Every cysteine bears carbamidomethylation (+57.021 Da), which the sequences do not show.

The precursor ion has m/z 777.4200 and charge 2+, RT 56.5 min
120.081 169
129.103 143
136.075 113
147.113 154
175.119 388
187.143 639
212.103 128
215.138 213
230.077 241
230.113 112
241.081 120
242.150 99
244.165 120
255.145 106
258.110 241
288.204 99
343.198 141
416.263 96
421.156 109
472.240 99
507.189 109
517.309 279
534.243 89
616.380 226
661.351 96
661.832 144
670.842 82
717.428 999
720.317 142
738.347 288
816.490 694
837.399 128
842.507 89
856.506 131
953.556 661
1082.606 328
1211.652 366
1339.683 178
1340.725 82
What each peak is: 175.12: y1, 288.20: y2, 416.26: y3, 517.31: y4, 616.38: y5, 717.43: y6, 816.49: y7, 953.56: y8, 1082.61: y9, 1211.65: y10, 1339.68: y11, 215.14: b2, 343.20: b3, 472.24: b4, 738.35: b6, 837.40: b7, 661.35: y11-H2O²⁺, 661.83: y11-NH3²⁺, 720.32: b6-H2O, 187.14: a2, 212.10: TQ-H2O internal, 230.11: TQ internal, 242.15: LQ internal, 258.11: QE internal
Sequences that fit:
#1 TLQEEHVTVTQLR 99%
Modifications: none
Elemental formula: C66H112N20O23
Calculated monoisotopic mass: 1552.8209 Da
Error: +2.9 ppm
Matched intensity: 79%
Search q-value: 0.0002

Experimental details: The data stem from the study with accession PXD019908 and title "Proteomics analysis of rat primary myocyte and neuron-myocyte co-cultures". This sample is of Rattus norvegicus origin. Conditions of this sample: material: neonatal cardiomyocyte and sympathetic neuron co-culture cells; treatment: co-culture with sympathetic stellate neurons. The proteins had been digested by trypsin. The instrument was Q Exactive.